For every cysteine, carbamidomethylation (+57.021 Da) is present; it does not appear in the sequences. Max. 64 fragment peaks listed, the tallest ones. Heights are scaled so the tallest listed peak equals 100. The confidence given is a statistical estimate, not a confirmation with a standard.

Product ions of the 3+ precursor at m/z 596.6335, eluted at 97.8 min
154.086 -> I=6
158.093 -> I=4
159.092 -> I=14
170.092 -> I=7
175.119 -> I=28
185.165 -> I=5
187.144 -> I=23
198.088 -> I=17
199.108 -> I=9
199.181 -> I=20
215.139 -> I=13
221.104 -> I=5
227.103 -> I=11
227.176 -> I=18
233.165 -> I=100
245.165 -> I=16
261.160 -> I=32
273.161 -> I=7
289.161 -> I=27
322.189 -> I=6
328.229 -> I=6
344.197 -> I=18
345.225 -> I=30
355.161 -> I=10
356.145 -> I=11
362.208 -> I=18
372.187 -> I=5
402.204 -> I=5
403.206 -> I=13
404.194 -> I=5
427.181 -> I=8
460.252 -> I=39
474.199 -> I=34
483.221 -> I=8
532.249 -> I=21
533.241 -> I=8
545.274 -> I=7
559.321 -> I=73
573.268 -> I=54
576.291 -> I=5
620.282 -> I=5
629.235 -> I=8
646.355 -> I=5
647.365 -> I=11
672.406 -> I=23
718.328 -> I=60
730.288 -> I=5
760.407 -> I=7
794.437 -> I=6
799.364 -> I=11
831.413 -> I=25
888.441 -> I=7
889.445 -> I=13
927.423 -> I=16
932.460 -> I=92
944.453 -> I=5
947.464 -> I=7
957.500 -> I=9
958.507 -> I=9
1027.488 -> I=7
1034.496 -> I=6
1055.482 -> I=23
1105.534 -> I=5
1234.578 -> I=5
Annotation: {"158.093": "y1-NH3", "175.119": "y1", "199.181": "a2", "227.176": "b2", "345.225": "y3", "356.145": "int(PEE)", "427.181": "int(PEEA)", "460.252": "y4", "559.321": "y5", "672.406": "y6", "947.464": "y8", "1034.496": "y9", "1105.534": "y10", "1234.578": "y11"}
Sequence: ILTPEEASDCIVDAVR - 0.99
Modified residues: only the fixed ones
Molecular formula: C75H126N20O28S
Theoretical neutral mass: 1786.8771 Da
Mass error: +0.9 ppm
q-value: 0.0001
Observed mass: 1786.879 Da
Looks chimeric with: FITLWENNR [z=2] - b2 261.160, y2 289.161, b3 362.208, y3 403.206, y4 532.249, y5 718.328, y6 831.413, y7 932.460

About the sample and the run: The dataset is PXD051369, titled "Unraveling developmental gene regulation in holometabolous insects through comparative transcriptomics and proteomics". The sample comes from Bombyx mori. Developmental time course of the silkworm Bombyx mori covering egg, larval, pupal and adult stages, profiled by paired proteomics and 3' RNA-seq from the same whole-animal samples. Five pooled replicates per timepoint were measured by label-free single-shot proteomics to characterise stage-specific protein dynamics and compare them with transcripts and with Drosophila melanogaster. The sample: material: whole animal; time: egg, freshly laid (white); stage: egg. Cleaved with trypsin. The fragmentation method was HCD, and the measurements were made on Orbitrap Exploris 480.